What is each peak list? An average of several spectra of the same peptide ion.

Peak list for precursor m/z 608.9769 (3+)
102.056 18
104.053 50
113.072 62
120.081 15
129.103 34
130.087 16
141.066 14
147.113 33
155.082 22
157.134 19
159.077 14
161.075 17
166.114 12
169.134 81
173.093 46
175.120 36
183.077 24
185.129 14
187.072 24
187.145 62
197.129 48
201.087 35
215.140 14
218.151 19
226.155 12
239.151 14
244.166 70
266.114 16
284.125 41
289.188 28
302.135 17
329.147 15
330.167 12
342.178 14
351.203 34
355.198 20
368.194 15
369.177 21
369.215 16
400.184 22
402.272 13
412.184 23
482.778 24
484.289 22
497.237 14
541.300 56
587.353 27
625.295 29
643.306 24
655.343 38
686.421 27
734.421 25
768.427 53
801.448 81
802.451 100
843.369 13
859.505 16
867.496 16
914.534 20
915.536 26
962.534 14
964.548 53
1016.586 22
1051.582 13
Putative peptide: QSVAAGEMSPVINPAEPK (confidence 99%)
Modified residues: none
Formula: C78H129N21O27S
Theoretical neutral mass: 1823.9087 Da
Bonds covered: 9 of 17
Residues the ladder does not order: Q1-E7, P14-E16
Marked peaks:
- 147.113: y1
- 244.166: y2
- 541.300: y5
- 655.343: y6
- 768.427: y7
- 867.496: y8
- 964.548: y9
- 482.778: y9(2+)
- 1051.582: y10
- 643.306: b7
- 129.103: y1-18
- 130.087: y1-17
- 226.155: y2-18
- 355.198: y3-18
- 368.194: b4-18
- 369.177: b4-17
- 497.237: b6-17
- 625.295: b7-18
- 843.369: b9-18
- 329.147: internal AAGE
- 412.184: internal NPAE
- 102.056: immonium E
- 104.053: immonium M

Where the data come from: The sample analysed here came from Escherichia coli. Frag. method: HCD.